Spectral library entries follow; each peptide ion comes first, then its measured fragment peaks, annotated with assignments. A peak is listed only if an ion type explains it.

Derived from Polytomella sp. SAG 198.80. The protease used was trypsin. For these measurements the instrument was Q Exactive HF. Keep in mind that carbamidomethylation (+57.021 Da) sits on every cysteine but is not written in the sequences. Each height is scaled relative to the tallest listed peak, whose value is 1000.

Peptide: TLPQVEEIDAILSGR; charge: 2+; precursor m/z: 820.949
(175.119,24) y1
(183.149,12) int(LP-CO)
(187.144,37) a2
(198.124,14) int(PQ-CO)
(201.124,15) int(LS)
(211.145,11) int(LP)
(215.139,23) b2
(226.118,118) int(PQ)
(229.118,11) int(VE)
(319.175,14) y3
(325.187,49) int(PQV)
(432.259,28) y4
(454.226,32) int(PQVE)
(616.376,150) y6
(656.336,28) y12-H2O++
(705.367,84) y13-NH3++
(713.882,155) y13++
(731.399,157) y7
(844.476,153) y8
(973.528,238) y9
(1102.573,766) y10
(1201.642,1000) y11
(1426.734,433) y13
Estimated probability: 0.99

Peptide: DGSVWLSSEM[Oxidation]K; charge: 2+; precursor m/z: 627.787
(129.102,71) y1-H2O
(159.092,45) Imm-W
(232.092,40) a3
(242.077,168) b3-H2O
(260.088,164) b3
(294.148,82) y2
(341.145,108) b4-H2O
(446.222,67) y4-CH4SO
(510.222,53) y4
(533.256,363) y5-CH4SO
(545.234,51) b5
(597.254,430) y5
(646.342,438) y6-CH4SO
(710.337,475) y6
(832.420,1000) y7-CH4SO
(896.419,729) y7
Estimated probability: 0.99

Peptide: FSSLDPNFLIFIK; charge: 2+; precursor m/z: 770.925
(120.081,160) Imm-F
(129.102,58) y1-H2O
(130.086,23) y1-NH3
(147.113,62) y1
(173.128,58) int(SL-CO)
(201.124,63) int(SL)
(207.113,86) a2
(212.104,41) int(PN)
(217.097,32) b2-H2O
(233.165,49) int(FL-CO)
(235.109,51) b2
(260.195,35) y2
(261.160,45) int(FL)
(304.129,122) b3-H2O
(316.150,62) int(SLD)
(359.172,121) int(PNF)
(407.267,71) y3
(472.255,215) int(PNFL)
(520.344,124) y4
(732.409,234) int(PNFLIF)
(991.592,1000) y8
Estimated probability: 0.99

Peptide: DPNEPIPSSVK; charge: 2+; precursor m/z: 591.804
(129.102,200) y1-H2O
(130.087,67) y1-NH3
(147.113,111) y1
(246.182,28) y2
(327.130,47) b3
(333.213,36) y3
(341.146,53) int(PNE)
(371.193,52) int(PSSV)
(420.243,36) y4
(456.170,70) b4
(499.288,44) y5-H2O
(517.300,1000) y5
(630.382,107) y6
(727.434,896) y7
(838.463,267) y8-H2O
Estimated probability: 0.99

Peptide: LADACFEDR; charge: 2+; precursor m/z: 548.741
(120.081,44) Imm-F
(157.134,64) a2
(175.119,95) y1
(185.129,37) b2
(290.146,37) y2
(300.158,52) b3
(419.192,33) y3
(566.256,168) y4
(726.286,362) y5
(797.321,548) y6
(895.322,49) y7-NH3
(912.346,1000) y7
(983.385,591) y8
Estimated probability: 0.99